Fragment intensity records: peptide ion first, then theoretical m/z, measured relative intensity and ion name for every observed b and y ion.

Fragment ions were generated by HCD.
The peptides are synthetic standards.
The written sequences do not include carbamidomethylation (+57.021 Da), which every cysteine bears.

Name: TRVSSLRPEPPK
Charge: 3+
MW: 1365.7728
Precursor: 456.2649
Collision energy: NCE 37
mz,Relative intensity,assignment
147.113,3.3,y1
171.113,0.3,y3^2
222.632,0.4,b4^2
244.166,8.9,y2
258.156,2.8,b2
284.160,0.3,y5^2
341.218,9.9,y3
357.224,1.4,b3
400.741,14.3,b7^2
444.257,2.3,b4
449.267,6.1,b8^2
470.261,0.4,y4
505.785,3.2,y9^2
513.788,100.0,b9^2
531.289,3.9,b5
555.319,2.6,y10^2
562.315,20.3,b10^2
567.314,0.8,y5
610.841,0.6,b11^2
644.373,2.2,b6
723.415,0.3,y6
800.474,1.0,b7
1010.563,0.8,y9

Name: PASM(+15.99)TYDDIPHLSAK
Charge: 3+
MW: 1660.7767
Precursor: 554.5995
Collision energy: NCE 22
mz,Relative intensity,assignment
147.113,5.6,y1
169.097,12.1,b2
218.150,2.1,y2
256.129,2.2,b3
278.166,3.4,y5^2
305.182,4.8,y3
326.692,83.4,y6^2
383.235,39.5,y7^2
403.165,3.7,b4
418.266,4.4,y4
440.748,15.3,y8^2
498.261,4.1,y9^2
504.212,6.8,b5
579.793,3.1,y10^2
622.766,5.2,b11^2
630.317,4.5,y11^2
652.378,100.0,y6
667.276,4.7,b6
679.308,3.9,b12^2
703.835,2.3,y12^2
722.824,2.9,b13^2
747.351,25.1,y13^2
758.343,6.6,b14^2
765.462,1.5,y7
782.303,8.0,b7
782.869,9.2,y14^2
880.489,3.3,y8
897.329,57.7,b8
995.516,4.8,y9
1010.414,9.0,b9

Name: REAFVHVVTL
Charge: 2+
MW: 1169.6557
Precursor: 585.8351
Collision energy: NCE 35
mz,Relative intensity,assignment
132.102,0.7,y1
233.150,5.2,y2
286.151,0.2,b2
302.166,0.2,b5^2
332.218,0.3,y3
370.696,100.0,b6^2
420.230,23.6,b7^2
469.764,5.0,b8^2
504.257,3.8,b4
520.288,1.1,b9^2
568.345,0.5,y5
603.325,46.5,b5
740.384,15.5,b6
839.452,2.7,b7
938.521,0.8,b8

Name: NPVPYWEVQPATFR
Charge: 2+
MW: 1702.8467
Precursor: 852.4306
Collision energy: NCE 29
mz,Relative intensity,assignment
175.119,1.4,y1
212.103,27.4,b2
311.171,64.3,b3
322.187,1.0,y2
408.224,1.4,b4
423.235,1.2,y3
494.272,0.5,y4
567.291,1.0,y9^2
571.287,1.0,b5
591.325,14.1,y5
648.822,0.4,y10^2
697.349,19.3,y11^2
719.383,7.7,y6
746.883,6.9,y12^2
757.367,0.7,b6
795.409,1.1,y13^2
818.452,7.8,y7
886.409,0.7,b7
947.495,9.7,y8
985.478,0.5,b8
1113.536,0.4,b9
1133.574,10.6,y9
1296.637,5.1,y10
1393.690,100.0,y11
1492.758,2.7,y12

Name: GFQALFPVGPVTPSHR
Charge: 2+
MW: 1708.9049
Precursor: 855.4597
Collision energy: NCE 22
mz,Relative intensity,assignment
175.119,1.8,y1
205.097,0.8,b2
333.156,6.2,b3
404.193,16.1,b4
496.263,8.8,y4
517.277,25.2,b5
523.791,4.1,y10^2
597.310,16.2,y5
597.325,16.2,y11^2
653.867,4.2,y12^2
664.345,41.5,b6
689.385,3.3,y13^2
753.415,4.3,y14^2
761.398,1.9,b7
793.432,9.9,y7
850.453,15.9,y8
860.466,7.0,b8
917.488,5.0,b9
949.521,2.7,y9
1046.574,100.0,y10
1193.643,32.8,y11
1214.657,3.4,b12
1306.727,5.5,y12
1377.764,2.8,y13
1535.801,1.7,b15

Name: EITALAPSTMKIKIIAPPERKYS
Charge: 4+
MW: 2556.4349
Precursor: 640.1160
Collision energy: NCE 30
mz,Relative intensity,assignment
106.050,1.6,y1
199.108,1.1,y3^2
243.134,23.2,b2
269.113,1.4,y2
277.158,0.6,y4^2
344.182,5.3,b3
390.206,2.2,y6^2
397.208,43.2,y3
415.219,6.0,b4
438.732,63.4,y7^2
474.251,12.7,y8^2
530.793,3.9,y9^2
553.309,2.6,y4
587.335,5.5,y10^2
592.346,1.7,y15^3
599.340,2.0,b6
621.357,4.5,y16^3
651.382,2.3,y11^2
653.708,100.0,y17^3
677.387,57.3,y18^3
682.352,1.3,y5
707.924,2.5,y12^2
715.082,15.8,y19^3
738.761,8.3,y20^3
771.972,2.7,y13^2
772.443,12.1,y21^3
779.405,16.1,y6
837.492,1.8,y14^2
876.457,57.6,y7
888.016,3.8,y15^2
931.532,8.0,y16^2
947.495,17.9,y8
980.058,43.3,y17^2
1015.577,12.4,y18^2
1060.579,8.7,y9
1072.119,5.3,y19^2
1173.663,2.7,y10
1301.758,1.4,y11
1414.842,0.8,y12

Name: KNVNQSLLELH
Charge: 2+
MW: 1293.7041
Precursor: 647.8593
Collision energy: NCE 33
mz,Relative intensity,assignment
156.077,100.0,y1
243.145,2.7,b2
269.161,27.3,y2
342.214,5.6,b3
398.203,8.3,y3
511.287,4.9,y4
513.783,1.2,b9^2
584.315,3.4,b5
624.372,3.2,y5
671.347,1.6,b6
711.404,6.0,y6
784.431,7.4,b7
897.515,6.1,b8
953.505,6.9,y8
1026.558,10.5,b9
1052.573,5.6,y9
1139.642,10.5,b10
1166.616,5.9,y10

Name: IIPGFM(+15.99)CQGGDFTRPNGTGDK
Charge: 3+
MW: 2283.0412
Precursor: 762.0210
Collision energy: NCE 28
mz,Relative intensity,assignment
147.113,13.8,y1
227.175,24.9,b2
546.775,18.6,y10^2
661.310,10.4,y13^2
688.326,10.3,y7
725.339,7.3,y14^2
805.355,16.8,y15^2
847.395,7.4,b15^2
878.872,11.2,y16^2
952.407,9.7,y17^2
980.917,10.5,y18^2
1029.444,100.0,y19^2
1092.543,6.3,y10

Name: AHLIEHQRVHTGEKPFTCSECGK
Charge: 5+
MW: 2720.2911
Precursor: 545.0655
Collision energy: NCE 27
mz,Relative intensity,assignment
147.113,15.4,y1
204.134,10.2,y2
209.103,100.0,b2
322.187,19.9,b3
351.190,5.8,b6^2
364.165,25.8,y3
370.639,7.9,y6^2
407.892,11.1,b10^3
421.163,6.1,y7^2
493.208,16.0,y4
493.270,11.6,b8^2
500.887,6.0,y13^3
503.595,6.5,b13^3
543.223,6.7,y9^2
564.314,12.4,b5
580.240,35.5,y5
611.334,13.4,b10^2
661.350,9.4,b17^3
674.316,24.9,y17^3
700.303,14.5,y12^2
720.002,9.1,y18^3
740.270,38.8,y6
750.827,9.8,y13^2
763.016,23.1,y19^3
841.318,18.9,y7
1085.439,14.2,y9

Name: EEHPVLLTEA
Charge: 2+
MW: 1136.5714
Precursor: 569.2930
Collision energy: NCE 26
mz,Relative intensity,assignment
219.098,24.2,y2
320.145,29.6,y3
353.182,1.9,b6^2
396.151,16.8,b3
409.724,6.2,b7^2
433.229,2.8,y4
460.248,11.0,b8^2
524.769,5.8,b9^2
592.273,18.6,b5
705.357,61.3,b6
818.441,100.0,b7
919.488,55.3,b8
1048.531,12.6,b9

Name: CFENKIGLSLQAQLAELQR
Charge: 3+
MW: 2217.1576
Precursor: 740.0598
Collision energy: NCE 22
mz,Relative intensity,assignment
175.119,23.9,y1
303.178,15.7,y2
416.262,18.8,y3
464.764,12.5,y8^2
525.258,15.9,b9^2
528.793,12.7,y9^2
545.304,43.5,y4
585.336,12.4,y10^2
616.341,100.0,y5
645.829,54.6,b11^2
681.348,40.4,b12^2
729.425,41.3,y6
745.377,47.1,b13^2
801.919,22.8,b14^2
857.484,74.0,y7
901.959,16.3,b16^2
928.521,50.9,y8
956.037,12.2,y17^2
962.476,19.0,b8
1049.508,13.8,b9
1056.580,30.4,y9
1162.593,30.2,b10